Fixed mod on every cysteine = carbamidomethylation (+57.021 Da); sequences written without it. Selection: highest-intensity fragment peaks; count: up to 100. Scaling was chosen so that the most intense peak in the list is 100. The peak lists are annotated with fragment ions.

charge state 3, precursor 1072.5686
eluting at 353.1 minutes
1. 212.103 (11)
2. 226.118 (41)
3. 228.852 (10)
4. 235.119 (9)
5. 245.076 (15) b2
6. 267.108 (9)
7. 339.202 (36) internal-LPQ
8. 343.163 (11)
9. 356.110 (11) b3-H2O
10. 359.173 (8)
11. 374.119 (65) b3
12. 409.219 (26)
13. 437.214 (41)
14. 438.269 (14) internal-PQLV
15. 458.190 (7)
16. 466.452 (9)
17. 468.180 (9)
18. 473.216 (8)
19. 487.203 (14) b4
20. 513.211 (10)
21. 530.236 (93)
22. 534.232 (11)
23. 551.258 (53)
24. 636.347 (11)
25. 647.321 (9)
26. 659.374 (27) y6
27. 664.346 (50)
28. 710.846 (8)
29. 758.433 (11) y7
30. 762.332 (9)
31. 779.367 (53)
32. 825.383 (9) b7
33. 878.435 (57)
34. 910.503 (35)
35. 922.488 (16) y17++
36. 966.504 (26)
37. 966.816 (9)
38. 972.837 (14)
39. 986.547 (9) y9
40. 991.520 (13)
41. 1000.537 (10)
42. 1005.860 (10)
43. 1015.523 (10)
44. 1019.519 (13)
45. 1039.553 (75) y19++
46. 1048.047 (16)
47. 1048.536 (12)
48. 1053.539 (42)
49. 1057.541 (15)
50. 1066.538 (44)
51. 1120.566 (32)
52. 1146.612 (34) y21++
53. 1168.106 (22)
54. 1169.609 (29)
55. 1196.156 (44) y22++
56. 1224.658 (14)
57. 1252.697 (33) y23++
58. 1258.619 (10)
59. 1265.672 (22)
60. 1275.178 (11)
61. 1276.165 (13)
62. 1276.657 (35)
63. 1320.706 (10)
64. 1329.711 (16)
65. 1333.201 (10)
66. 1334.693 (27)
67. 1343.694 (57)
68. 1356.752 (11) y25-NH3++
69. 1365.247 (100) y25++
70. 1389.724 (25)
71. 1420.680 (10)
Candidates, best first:
  [+27.9949]-TDELPQLVTLPHPNLHGPEILDVPSTVQK (outside chance, 30%)
  T[+27.9949]DELPQLVTLPHPNLHGPEILDVPSTVQK (outside chance, 10%)
  anything else (uncertain, 60%)
Positional isomers that this scan does not fully resolve.
Neutral mass: 3214.684 Da

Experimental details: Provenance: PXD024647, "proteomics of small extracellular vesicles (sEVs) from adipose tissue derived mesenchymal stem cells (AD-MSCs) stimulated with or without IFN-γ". Material from Homo sapiens was analysed. Conditions of this sample: strain: adipose tissue-derived mesenchymal stem cells (passage 4); material: small extracellular vesicles from culture supernatant; treatment: interferon gamma pre-conditioning; medium: serum-free advanced DMEM with GlutaMAX; time: 48 h conditioning; extract: ultracentrifugation-enriched small extracellular vesicles, tryptic digest. Enzymatic digestion was performed using trypsin. The instrument in this experiment was Q Exactive HF.